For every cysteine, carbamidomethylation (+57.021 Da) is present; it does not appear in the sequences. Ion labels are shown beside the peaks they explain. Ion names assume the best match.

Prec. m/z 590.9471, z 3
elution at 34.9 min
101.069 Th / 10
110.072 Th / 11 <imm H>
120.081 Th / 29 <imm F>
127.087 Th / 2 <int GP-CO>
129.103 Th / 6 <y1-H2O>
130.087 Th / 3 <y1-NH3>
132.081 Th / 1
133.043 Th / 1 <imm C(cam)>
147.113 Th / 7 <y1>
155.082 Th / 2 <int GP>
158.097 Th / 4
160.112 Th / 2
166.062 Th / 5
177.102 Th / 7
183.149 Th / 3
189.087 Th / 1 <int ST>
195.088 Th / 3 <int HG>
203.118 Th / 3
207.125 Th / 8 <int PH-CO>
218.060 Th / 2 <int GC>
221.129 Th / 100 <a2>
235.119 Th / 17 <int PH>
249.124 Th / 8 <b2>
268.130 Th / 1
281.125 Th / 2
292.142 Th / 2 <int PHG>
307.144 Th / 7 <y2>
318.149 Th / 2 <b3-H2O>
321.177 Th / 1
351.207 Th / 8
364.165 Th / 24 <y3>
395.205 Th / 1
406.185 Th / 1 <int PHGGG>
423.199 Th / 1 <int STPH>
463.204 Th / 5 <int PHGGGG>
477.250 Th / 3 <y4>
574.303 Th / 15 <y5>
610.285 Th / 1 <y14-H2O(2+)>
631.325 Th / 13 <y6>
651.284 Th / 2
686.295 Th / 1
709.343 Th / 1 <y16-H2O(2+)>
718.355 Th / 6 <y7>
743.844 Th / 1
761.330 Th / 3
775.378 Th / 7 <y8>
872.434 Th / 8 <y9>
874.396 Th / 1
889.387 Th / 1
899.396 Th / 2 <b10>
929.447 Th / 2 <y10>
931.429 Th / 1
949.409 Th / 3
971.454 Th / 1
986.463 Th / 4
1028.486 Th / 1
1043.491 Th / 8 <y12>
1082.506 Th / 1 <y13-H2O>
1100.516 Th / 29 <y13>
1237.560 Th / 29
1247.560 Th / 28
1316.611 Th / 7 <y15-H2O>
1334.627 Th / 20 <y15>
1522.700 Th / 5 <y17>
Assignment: TFSTPHGGGGPGSGPIGCK
Estimated probability: 0.99
PTMs: only the fixed ones
Molecular formula: C75H115N23O25S
Calculated mass: 1769.8155 Da
Intensity explained: 75%
Backbone bonds with an ion: 14 of 18
Neutral mass: 1769.819 Da
Order not fixed by the main ion series: T1-F2, S3-T4, P5-H6

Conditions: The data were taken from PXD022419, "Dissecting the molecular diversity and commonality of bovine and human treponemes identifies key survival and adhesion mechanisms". Recorded for this sample: organism: Treponema pedis; material: cell pellet. Proteolysis was carried out with trypsin. Spectrometer: Q Exactive.